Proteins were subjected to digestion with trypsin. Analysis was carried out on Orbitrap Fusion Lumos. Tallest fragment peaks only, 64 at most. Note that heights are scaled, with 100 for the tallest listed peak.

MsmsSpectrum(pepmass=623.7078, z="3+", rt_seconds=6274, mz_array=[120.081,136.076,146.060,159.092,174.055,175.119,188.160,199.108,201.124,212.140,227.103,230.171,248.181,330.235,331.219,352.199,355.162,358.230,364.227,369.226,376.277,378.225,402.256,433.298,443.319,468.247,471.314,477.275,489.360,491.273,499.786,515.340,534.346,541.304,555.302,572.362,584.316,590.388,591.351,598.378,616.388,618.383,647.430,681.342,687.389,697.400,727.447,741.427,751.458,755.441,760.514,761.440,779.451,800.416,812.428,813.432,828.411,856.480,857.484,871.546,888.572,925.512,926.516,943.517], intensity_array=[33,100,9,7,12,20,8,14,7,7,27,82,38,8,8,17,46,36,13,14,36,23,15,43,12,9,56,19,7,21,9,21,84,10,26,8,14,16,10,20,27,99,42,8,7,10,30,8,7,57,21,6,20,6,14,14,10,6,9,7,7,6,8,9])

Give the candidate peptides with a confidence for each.
(tmt)-QLFHPEQLITGK(tmt)
Posterior probability: 99%

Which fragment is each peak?
120.081 is F immonium; 199.108 is PE-CO internal; 227.103 is PE internal; 230.171 is whole tag; 330.235 is a1+; 355.162 is PEQ internal; 358.230 is b1+; 376.277 is y1+; 378.225 is b4++; 433.298 is y2+; 443.319 is a2+; 468.247 is PEQL internal; 471.314 is b2+; 491.273 is b6++; 534.346 is y3+; 555.302 is b7++; 590.388 is a3+; 618.383 is b3+; 647.430 is y4+; 727.447 is a4+; 755.441 is b4+; 760.514 is y5+; 871.546 is y6-NH3+; 888.572 is y6+
Probable co-eluting peptide: (tmt)-TALTYYLDITNPPR, 3+, precursor 623.01. Ions: 175.119 is y1+; 369.226 is y3+; 402.256 is b2+; 515.340 is b3+; 584.316 is y5+; 616.388 is b4+; 697.400 is y6+; 779.451 is b5+; 812.428 is y7+; 925.512 is y8+